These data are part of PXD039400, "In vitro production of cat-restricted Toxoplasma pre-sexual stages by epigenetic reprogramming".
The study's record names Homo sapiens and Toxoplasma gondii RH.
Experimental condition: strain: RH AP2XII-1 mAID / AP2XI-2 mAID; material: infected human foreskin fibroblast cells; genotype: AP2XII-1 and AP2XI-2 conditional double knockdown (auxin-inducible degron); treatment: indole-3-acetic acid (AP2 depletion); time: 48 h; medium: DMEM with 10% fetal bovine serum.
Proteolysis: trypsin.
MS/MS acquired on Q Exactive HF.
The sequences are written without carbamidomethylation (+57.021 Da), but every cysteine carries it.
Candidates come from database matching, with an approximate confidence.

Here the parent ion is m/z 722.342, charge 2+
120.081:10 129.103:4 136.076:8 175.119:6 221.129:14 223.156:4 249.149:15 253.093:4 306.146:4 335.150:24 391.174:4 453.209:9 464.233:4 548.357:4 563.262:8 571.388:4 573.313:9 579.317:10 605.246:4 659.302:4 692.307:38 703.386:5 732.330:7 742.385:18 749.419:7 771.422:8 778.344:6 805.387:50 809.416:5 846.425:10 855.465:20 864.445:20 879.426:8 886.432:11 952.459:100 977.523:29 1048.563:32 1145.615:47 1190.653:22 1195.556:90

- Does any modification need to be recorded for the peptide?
  No, nothing to report.

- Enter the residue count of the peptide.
  11 amino acid residues.

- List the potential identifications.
  TFGWFIELDCR - confident

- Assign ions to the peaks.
  * 175.119 = y1
* 335.150 = y2
* 563.262 = y4
* 692.307 = y5
* 805.387 = y6
* 952.459 = y7
* 1195.556 = y9
* 306.146 = b3
* 221.129 = a2
* 391.174 = internal FGW
* 120.081 = imm(F)

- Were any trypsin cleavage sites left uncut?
  The peptide contains none.

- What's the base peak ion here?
  m/z 952.459 is y7: the last 7 residues (FIELDCR), charge 1+.

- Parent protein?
  Nuclear transport factor 2 (Ntf2) domain-containing protein (BN1205_103690, B9PP21, Toxoplasma gondii), residues 627 to 637.

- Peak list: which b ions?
  b3.